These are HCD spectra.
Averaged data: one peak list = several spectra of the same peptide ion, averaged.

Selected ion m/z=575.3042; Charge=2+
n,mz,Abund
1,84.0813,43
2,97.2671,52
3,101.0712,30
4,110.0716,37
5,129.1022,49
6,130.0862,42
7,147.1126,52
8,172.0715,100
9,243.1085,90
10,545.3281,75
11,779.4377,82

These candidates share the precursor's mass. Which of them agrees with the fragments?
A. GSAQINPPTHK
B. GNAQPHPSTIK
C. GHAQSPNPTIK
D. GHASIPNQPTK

Chosen: B (GNAQPHPSTIK).

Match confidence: 99%
Assignments: 147.1126 (y1), 545.3281 (y5), 779.4377 (y7), 172.0715 (b2), 243.1085 (b3), 129.1022 (y1-H2O), 130.0862 (y1-NH3), 84.0813 (K-NH3 immonium), 101.0712 (Q immonium), 110.0716 (H immonium)